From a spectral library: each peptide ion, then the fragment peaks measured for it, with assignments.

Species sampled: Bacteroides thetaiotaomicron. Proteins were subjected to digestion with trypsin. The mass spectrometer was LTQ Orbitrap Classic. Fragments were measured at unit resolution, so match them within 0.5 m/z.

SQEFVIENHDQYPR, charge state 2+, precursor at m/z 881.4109
272.2	13	y2
327.3	4	b3-H2O
345.2	5	b3
376.3	4	?
435.4	21	y3
436.4	6	y3 13C
474.1	7	?
475.3	4	b4-NH3
492.2	9	b4
520.3	7	?
538.3	5	?
545.4	16	y4-H2O
546.4	21	y4-NH3
556.3	7	?
563.4	82	y4
564.4	24	y4 13C
573.4	11	b5-H2O
574.3	10	?
586.6	8	y9^2+
591.4	11	b5
601.4	6	?
605.3	5	?
627.8	4	?
635.8	12	?
636.5	6	?
659.3	7	?
677.5	5	?
678.5	32	y5
679.4	10	y5 13C
682.4	10	?
683.3	8	?
686.3	11	b6-H2O
687.3	9	?
700.3	23	?
701.3	24	?
704.4	10	b6
709.8	49	y11^2+
710.5	5	?
730.4	5	?
733.9	4	?
735.1	7	?
748.3	6	?
749.3	5	?
756.6	4	?
765.3	12	?
766.3	6	?
774.2	42	y12^2+
775.0	7	?
776.5	5	?
815.5	40	y6
816.6	18	y6 13C
817.6	5	?
827.4	9	?
833.4	8	b7
834.6	5	b7 13C
837.6	5	?
842.0	4	?
843.6	8	?
845.3	7	?
846.3	6	?
854.8	11	?
855.4	13	?
863.5	59	?
864.5	65	?
865.6	8	?
872.9	83	parent-H2O^2+
873.6	55	?
929.5	95	y7
930.5	34	y7 13C
931.5	8	?
1040.5	21	y8-H2O
1041.6	14	y8-H2O 13C
1042.6	5	?
1056.6	5	a9
1058.5	97	y8
1059.6	47	y8 13C
1060.6	6	?
1084.5	17	b9
1085.6	8	b9 13C
1154.6	7	y9-NH3
1155.8	5	y9-NH3 13C
1171.6	100	y9
1172.6	63	y9 13C
1173.6	9	?
1182.1	5	?
1183.2	6	?
1199.5	58	b10
1200.6	35	b10 13C
1201.6	7	?
1270.7	35	y10
1271.7	17	y10 13C
1327.6	25	b11
1328.7	11	b11 13C
1417.7	8	y11
1418.7	5	y11 13C
1474.6	5	?
1490.7	43	b12
1491.8	23	b12 13C
1492.8	6	?
1547.9	7	?
Estimated probability: 99%

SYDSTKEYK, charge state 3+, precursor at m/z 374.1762
129.1	2	y1-H2O
130.2	1	?
136.2	2	?
147.1	3	y1
175.2	2	?
215.1	4	?
223.1	29	a2
226.2	1	?
237.2	1	?
243.2	5	?
245.2	1	?
246.3	1	?
251.1	9	b2
265.1	3	?
288.2	3	?
290.3	1	?
309.3	1	?
310.3	11	y2
338.0	1	?
340.2	1	?
341.4	1	?
346.8	3	?
354.4	1	?
355.5	6	?
356.3	11	?
357.3	2	?
359.0	7	?
361.6	2	?
362.4	4	?
364.7	21	?
365.6	5	?
367.5	1	?
368.2	3	parent-H2O^3+
378.3	2	?
392.3	1	?
396.4	1	?
406.3	2	?
427.0	8	?
435.8	100	y7^2+
439.5	1	?
443.6	1	?
453.2	2	b4
458.3	2	?
482.3	4	?
486.4	3	?
504.3	13	?
505.4	1	?
508.5	1	?
517.3	20	y8^2+
518.0	1	?
561.4	5	?
633.4	7	?
724.4	1	?
Estimated probability: 99%

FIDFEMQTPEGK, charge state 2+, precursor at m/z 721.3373
204.1	3	y2
233.2	9	a2
261.1	10	b2
342.3	4	?
376.3	10	b3
412.4	4	?
430.3	65	y4
462.3	3	?
463.3	3	?
495.4	5	a4
501.1	3	?
513.3	4	y5-H2O
523.1	6	?
531.5	53	y5
539.3	9	?
571.3	4	?
572.3	4	?
573.4	3	?
574.4	3	?
582.4	4	?
587.2	3	?
588.4	3	?
589.4	4	?
590.2	6	?
591.2	5	?
605.5	3	?
606.5	4	?
616.4	3	?
624.3	7	a5
632.5	3	?
633.5	3	?
637.7	3	?
641.4	6	y6-H2O
642.4	5	?
645.2	3	?
647.3	3	?
648.1	5	?
651.8	17	?
652.5	18	b5
654.8	3	?
655.5	3	?
656.1	3	?
659.4	24	y6
660.6	6	?
661.5	4	?
663.3	4	?
666.5	3	?
667.6	3	?
670.5	3	?
676.5	4	?
677.4	4	?
684.4	3	?
685.4	5	?
689.4	4	?
693.5	8	?
694.7	3	?
698.7	5	?
700.6	3	?
701.9	4	?
702.5	34	?
703.6	41	?
704.7	4	?
707.3	3	?
708.2	5	?
709.4	4	?
711.7	27	?
712.6	73	parent-H2O^2+
772.4	4	y7-H2O
773.6	5	?
783.3	19	b6
790.4	44	y7
811.0	9	?
815.6	100	?
817.4	6	?
844.0	3	?
846.7	5	?
847.6	4	?
894.4	3	b7-NH3
901.4	3	y8-H2O
902.3	3	?
911.3	37	b7
917.2	3	?
918.1	3	?
919.5	31	y8
976.3	3	?
994.4	22	b8-H2O
995.4	12	?
1012.4	65	b8
1013.4	4	b8 13C
1014.8	4	?
1066.5	22	y9
1162.7	3	?
1163.6	6	y10-H2O
1164.6	4	?
1172.8	3	?
1181.5	73	y10
1182.7	4	y10 13C
1220.4	4	?
1238.5	12	b10
1295.7	3	b11
Estimated probability: 99%